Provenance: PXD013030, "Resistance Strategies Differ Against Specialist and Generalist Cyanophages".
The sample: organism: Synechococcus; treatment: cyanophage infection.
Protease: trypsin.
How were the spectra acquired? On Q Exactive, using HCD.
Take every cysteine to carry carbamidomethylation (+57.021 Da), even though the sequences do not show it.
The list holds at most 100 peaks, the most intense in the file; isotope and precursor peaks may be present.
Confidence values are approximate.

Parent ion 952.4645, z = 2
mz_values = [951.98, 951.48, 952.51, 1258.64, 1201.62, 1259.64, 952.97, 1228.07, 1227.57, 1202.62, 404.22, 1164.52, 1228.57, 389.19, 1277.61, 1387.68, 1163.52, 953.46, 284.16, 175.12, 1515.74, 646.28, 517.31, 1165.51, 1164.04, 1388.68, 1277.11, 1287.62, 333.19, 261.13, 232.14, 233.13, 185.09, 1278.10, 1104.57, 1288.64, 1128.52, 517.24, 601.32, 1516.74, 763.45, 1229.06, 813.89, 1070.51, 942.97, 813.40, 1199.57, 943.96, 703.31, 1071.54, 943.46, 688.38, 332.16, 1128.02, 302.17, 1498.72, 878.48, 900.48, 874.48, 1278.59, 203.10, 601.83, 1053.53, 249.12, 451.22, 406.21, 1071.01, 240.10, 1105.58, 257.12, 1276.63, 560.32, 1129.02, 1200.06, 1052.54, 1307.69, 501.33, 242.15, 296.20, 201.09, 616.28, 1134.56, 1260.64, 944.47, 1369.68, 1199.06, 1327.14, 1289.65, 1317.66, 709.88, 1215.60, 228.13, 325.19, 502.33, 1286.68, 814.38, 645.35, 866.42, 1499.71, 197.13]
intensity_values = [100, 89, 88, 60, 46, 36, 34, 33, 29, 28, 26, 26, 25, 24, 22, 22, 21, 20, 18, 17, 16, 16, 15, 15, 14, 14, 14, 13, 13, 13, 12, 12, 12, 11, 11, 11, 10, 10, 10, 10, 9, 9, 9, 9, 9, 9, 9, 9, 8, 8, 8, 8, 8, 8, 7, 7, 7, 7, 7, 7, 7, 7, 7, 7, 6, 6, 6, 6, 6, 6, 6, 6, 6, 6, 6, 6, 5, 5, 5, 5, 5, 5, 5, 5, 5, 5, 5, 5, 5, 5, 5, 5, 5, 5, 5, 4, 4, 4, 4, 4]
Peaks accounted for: [(175.12, "y1"), (232.14, "y2"), (333.19, "y3"), (404.22, "y4"), (517.31, "y5"), (763.45, "y7"), (878.48, "y8"), (1104.57, "y10"), (1201.62, "y11"), (601.32, "y11(2+)"), (1258.64, "y12"), (1387.68, "y13"), (1515.74, "y14"), (261.13, "b2"), (389.19, "b3"), (517.24, "b4"), (646.28, "b5"), (703.31, "b6"), (1369.68, "y13-H2O"), (1498.72, "y14-NH3"), (813.40, "y15-H2O(2+)"), (197.13, "b2-CH4SO"), (325.19, "b3-CH4SO"), (233.13, "a2"), (943.46, "precursor-H2O(2+)"), (242.15, "internal LQ"), (257.12, "internal QQ"), (601.83, "y11(2+) 13C"), (813.89, "y15-H2O(2+) 13C"), (943.96, "precursor-H2O(2+) 13C"), (944.47, "precursor-H2O(2+) 13C2"), (1105.58, "y10 13C"), (1202.62, "y11 13C"), (1259.64, "y12 13C"), (1260.64, "y12 13C2"), (1388.68, "y13 13C"), (1499.71, "y14-NH3 13C"), (1516.74, "y14 13C")]
Proposed sequence: M[Oxidation]LQQEGPPEDFVIATGR (prob. 99%)
Calculated monoisotopic mass: 1902.9146 Da; Intensity explained: 38%; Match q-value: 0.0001; Neutral mass: 1902.914 Da